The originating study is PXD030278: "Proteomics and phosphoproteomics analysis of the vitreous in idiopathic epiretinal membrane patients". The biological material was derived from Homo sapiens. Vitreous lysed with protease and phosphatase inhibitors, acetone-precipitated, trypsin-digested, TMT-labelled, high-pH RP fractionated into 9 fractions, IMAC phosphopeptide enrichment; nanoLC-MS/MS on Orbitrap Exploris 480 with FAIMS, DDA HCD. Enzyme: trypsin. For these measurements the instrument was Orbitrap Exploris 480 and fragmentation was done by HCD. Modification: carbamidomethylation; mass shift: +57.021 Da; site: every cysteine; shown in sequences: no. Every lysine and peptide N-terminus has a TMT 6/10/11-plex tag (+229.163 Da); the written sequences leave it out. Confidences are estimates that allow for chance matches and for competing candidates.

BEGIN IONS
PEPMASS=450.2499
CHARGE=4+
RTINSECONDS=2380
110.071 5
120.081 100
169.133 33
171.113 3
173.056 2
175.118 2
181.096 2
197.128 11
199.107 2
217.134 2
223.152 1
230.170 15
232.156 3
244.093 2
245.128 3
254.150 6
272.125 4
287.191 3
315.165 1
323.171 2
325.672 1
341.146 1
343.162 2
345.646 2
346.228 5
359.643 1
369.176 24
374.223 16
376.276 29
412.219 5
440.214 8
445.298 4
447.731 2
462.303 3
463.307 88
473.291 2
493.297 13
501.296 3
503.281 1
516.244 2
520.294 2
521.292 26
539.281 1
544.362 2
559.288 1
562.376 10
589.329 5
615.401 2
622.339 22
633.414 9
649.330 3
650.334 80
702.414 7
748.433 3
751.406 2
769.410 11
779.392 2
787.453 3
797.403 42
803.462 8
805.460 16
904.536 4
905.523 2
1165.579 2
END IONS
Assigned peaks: immonium F at 120.081 | PV-CO internal at 169.133 | AV internal at 171.113 | GD internal at 173.056 | PV internal at 197.128 | FP-CO internal at 217.134 | y2-H2O++ at 223.152 | tag ion at 230.170 | y2++ at 232.156 | GDA internal at 244.093 | FP internal at 245.128 | PVG internal at 254.150 | VGD internal at 272.125 | b1+ at 287.191 | VGDA internal at 343.162 | a2+ at 346.228 | PVGD internal at 369.176 | b2+ at 374.223 | y1+ at 376.276 | PVGDA internal at 440.214 | y2-H2O+ at 445.298 | y2+ at 463.307 | a3+ at 493.297 | y8++ at 501.296 | b3-H2O+ at 503.281 | b3+ at 521.292 | PVGDAV internal at 539.281 | y3-H2O+ at 544.362 | y3+ at 562.376 | y4-H2O+ at 615.401 | a4+ at 622.339 | y4+ at 633.414 | b4+ at 650.334 | y5+ at 748.433 | a5+ at 769.410 | b5-H2O+ at 779.392 | y6-H2O+ at 787.453 | b5+ at 797.403 | y6+ at 805.460 | y7+ at 904.536 | b9+ at 1165.579
Best match: GSFEFPVGDAVSK (0.99)
Modifications: only the fixed ones
Formula: C77[13C]8H130N16[15N]2O24
Explained intensity: 91%
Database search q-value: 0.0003
Stretches of unproven order: none